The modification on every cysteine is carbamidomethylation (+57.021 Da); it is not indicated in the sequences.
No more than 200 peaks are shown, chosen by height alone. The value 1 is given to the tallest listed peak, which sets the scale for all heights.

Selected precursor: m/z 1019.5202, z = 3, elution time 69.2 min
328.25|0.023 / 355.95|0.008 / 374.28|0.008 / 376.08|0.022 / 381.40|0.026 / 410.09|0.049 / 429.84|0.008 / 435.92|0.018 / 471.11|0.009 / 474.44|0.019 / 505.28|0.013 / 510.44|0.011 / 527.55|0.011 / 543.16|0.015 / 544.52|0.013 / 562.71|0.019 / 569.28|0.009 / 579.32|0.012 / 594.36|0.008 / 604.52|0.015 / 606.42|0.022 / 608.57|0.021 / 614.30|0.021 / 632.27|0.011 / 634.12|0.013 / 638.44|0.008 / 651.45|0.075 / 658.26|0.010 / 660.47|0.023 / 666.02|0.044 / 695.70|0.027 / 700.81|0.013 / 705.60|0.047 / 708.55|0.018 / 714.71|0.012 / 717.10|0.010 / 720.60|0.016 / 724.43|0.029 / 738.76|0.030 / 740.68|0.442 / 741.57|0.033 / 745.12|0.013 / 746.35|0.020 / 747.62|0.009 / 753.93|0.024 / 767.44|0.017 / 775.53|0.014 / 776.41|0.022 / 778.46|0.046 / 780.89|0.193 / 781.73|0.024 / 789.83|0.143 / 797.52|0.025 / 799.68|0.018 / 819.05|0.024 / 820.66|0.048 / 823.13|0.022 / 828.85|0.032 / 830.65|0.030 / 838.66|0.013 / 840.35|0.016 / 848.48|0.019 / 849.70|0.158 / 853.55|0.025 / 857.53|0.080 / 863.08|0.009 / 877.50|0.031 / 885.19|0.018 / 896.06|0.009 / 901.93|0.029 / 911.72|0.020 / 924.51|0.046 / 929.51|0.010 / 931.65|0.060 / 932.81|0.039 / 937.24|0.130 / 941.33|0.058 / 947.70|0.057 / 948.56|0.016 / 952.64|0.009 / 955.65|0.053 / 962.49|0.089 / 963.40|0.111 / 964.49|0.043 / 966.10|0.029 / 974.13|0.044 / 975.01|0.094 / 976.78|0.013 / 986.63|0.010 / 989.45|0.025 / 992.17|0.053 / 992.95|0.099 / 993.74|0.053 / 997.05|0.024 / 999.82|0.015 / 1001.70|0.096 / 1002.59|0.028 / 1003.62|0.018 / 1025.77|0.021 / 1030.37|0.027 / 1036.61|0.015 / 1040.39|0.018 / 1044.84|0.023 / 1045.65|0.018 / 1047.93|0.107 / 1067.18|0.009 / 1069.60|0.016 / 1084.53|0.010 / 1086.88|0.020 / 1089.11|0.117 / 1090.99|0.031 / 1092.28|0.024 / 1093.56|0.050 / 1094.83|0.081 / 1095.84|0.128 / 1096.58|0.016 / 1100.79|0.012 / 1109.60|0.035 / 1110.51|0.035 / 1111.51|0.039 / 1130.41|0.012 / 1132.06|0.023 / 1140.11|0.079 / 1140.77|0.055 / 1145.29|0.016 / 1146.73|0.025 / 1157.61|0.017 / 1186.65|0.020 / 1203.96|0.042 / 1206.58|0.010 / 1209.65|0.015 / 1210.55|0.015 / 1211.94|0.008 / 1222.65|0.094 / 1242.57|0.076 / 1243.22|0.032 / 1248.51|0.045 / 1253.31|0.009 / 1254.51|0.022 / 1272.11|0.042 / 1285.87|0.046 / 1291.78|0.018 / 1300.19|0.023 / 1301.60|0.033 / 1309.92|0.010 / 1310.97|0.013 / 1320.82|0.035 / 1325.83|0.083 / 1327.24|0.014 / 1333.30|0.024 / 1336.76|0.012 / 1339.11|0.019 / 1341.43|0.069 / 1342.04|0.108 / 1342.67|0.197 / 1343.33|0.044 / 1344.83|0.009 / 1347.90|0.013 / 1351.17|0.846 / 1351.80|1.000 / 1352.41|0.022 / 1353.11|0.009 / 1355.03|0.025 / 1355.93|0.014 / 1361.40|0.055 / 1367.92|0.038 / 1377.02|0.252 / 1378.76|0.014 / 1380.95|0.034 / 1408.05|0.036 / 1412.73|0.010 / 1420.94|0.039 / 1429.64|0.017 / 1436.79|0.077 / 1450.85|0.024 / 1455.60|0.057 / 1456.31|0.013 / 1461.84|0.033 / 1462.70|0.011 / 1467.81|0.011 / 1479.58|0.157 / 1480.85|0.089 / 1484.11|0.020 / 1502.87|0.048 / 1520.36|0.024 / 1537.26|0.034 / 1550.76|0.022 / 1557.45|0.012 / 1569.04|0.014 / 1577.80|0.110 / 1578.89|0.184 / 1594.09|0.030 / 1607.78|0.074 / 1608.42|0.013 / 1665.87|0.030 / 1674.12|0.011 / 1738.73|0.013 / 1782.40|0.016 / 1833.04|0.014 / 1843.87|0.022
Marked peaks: 376.08 = y4, 778.46 = y8, 849.70 = y9, 962.49 = y10, 1109.60 = y11, 1325.83 = y13, 1479.58 = y15, 740.68 = y15(2+), 1550.76 = y16, 1607.78 = y17, 1146.73 = y23(2+), 1351.17 = y27(2+), 651.45 = b7, 1320.82 = b13, 753.93 = b15(2+), 1577.80 = b16, 789.83 = b16(2+), 1047.93 = b21(2+), 1140.11 = b23(2+), 1377.02 = b28(2+), 857.53 = b18-H2O(2+), 1095.84 = b22-H2O(2+), 780.89 = b16-NH3(2+) or b16-H2O(2+)
Match: NAGIPVVNVDRNAEGAPGDTFLATDSVASAK
Posterior probability: 99%
Modified residues: none
Elemental formula: C130H210N38O47
Calculated mass: 3055.5211 Da
Backbone bonds with an ion: 14 of 30
Source protein: Substrate-binding domain-containing protein (ELH90_14510, A0A6P0D8B4)
Species: Rhizobium leguminosarum

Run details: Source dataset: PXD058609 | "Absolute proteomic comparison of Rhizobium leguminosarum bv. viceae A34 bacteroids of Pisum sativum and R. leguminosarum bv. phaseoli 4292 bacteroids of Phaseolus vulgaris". The protein sample was treated with trypsin for digestion. These are CID spectra acquired on LTQ Orbitrap. Low-resolution MS/MS; allow 0.5 m/z on fragment masses.